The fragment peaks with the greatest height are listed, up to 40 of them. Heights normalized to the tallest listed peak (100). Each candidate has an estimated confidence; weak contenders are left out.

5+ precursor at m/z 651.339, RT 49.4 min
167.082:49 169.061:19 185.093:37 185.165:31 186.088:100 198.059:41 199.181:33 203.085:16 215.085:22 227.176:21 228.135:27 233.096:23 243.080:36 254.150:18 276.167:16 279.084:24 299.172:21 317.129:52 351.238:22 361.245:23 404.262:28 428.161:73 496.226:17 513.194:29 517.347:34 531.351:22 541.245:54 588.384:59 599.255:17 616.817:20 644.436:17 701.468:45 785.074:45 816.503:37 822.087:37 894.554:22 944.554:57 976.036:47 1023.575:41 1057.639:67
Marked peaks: 276.167 is y(2) +TR, 404.262 is y(3) +K, 517.347 is y(4) +L, 588.384 is y(5) +A, 701.468 is y(6) +I, 351.238 is y(6)^2, 816.503 is y(7) +D, 944.554 is y(8) +Q, 1057.639 is y(9) +I, 976.036 is y(17)^2, 785.074 is y(21)^3, 243.080 is b(2)-H2O, 428.161 is b(4)-H2O, 541.245 is b(5)-H2O, 233.096 is a(2), 186.088 is internal GQ, 199.181 is internal LI-CO, 227.176 is internal LI, 228.135 is internal VQ, 299.172 is internal GQL, 317.129 is internal MGQ
Best candidate: EMGQLIVQSAEDPEKSESHVIQDIALKTR via the M+1 peak
Assignment confidence: fairly high, 90%
PTMs: none
Formula: C138H231N39O49S
Share of listed intensity explained: 64%
Bonds covered: 10 of 28
Protein match: DENN domain-containing protein 10 (DENND10, Q8TCE6)
Species: Homo sapiens
Residues whose order the peaks leave open: E1-Q8, S9-D12, P13-V20, T28-R29

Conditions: The sample under study is from Homo sapiens. Proteolytic enzyme: trypsin. The technique used to fragment the peptides was HCD.